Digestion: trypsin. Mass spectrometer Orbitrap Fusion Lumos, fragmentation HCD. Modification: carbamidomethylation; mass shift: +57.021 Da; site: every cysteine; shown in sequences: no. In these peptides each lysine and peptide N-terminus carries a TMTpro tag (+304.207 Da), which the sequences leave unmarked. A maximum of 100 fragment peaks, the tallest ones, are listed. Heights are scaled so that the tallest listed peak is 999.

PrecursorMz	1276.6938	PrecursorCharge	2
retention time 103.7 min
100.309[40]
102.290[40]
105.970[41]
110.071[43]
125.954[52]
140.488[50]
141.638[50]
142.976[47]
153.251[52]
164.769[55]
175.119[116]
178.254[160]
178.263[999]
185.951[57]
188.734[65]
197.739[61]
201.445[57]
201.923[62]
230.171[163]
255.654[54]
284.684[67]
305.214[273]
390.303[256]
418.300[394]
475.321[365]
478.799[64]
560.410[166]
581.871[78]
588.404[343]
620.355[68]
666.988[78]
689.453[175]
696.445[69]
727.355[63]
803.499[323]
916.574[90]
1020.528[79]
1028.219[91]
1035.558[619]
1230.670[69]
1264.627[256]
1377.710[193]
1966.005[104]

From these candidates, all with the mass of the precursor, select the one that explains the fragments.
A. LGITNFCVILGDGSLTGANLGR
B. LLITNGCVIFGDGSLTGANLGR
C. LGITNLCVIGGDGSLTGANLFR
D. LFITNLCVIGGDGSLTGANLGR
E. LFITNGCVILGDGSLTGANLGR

Choice C, LGITNLCVIGGDGSLTGANLFR. b and y ion matches: 6 for A, 5 for B, 11 for C, 2 for D and 2 for E.

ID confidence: 99%
Annotated peaks: 175.119 y1 | 305.214 tag ion | 390.303 a1 | 418.300 b1 | 475.321 b2 | 560.410 a3 | 588.404 b3 | 620.355 y5 | 689.453 b4 | 803.499 b5 | 916.574 b6 | 1035.558 y10 | 1264.627 y13 | 1377.710 y14